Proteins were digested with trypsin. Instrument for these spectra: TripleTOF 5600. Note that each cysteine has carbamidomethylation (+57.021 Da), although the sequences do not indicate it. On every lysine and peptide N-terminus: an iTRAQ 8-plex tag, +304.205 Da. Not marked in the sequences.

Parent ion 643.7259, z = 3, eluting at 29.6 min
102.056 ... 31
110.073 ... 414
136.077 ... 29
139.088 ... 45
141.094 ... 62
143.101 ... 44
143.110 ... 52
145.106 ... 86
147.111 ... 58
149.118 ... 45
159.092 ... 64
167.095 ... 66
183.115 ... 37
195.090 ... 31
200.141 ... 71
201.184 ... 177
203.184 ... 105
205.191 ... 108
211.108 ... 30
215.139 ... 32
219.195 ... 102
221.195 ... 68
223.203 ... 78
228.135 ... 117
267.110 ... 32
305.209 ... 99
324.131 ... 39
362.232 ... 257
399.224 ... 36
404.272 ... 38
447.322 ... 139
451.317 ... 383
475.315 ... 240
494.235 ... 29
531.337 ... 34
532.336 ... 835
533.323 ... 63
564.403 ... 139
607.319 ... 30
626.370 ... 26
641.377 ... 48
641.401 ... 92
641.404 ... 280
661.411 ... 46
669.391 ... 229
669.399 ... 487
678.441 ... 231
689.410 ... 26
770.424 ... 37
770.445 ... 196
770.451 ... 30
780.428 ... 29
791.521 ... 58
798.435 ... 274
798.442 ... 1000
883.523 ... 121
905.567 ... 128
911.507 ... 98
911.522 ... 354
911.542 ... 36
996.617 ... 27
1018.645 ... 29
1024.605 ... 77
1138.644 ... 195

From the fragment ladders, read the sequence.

The precursor at m/z 643.7259, charge 3+, has a neutral mass of 1928.156 Da.

y ladder, starting at 19.018 for water plus a proton, read from the C-terminus:
y1 451.317: +432.299 = K(+304.21)
y2 564.403: +113.086 = L/I
y3 678.441: +114.038 = N
y4 791.521: +113.080 = L/I
y5 905.567: +114.046 = N
y6 1018.645: +113.078 = L/I
MH+ - last y ion: 910.52 = a gap, left open

b fragments, read from the N-terminus, starting with one proton (1.007):
b1 362.232: +361.225 = G with the terminal +304.21
b2 475.315: +113.083 = L/I
b3 532.336: +57.021 = G
b4 669.399: +137.063 = H
b5 798.442: +129.043 = E
b6 911.522: +113.080 = L/I
b7 1024.605: +113.083 = L/I
b8 1138.644: +114.039 = N

The peptide in the match is GIGHEIININLK, at 1928.167 Da by calculation. The mass differences alone cannot distinguish L from I.

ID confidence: 0.99
Fragment matches: b5 (798.44), b3 (532.34), b4 (669.40), Imm-H (110.07), y1 (451.32), b6 (911.52), b1 (362.23), b2 (475.32), y3 (678.44), a5 (770.45), b8 (1138.64), y2 (564.40), a2 (447.32), y5 (905.57), a6 (883.52), int IN (228.14), whole tag (305.21), a4 (641.40), b7 (1024.61), y4 (791.52), y3-NH3 (661.41), int GHE (324.13), y6 (1018.65), b5-H2O (780.43), b9 2+ (626.37)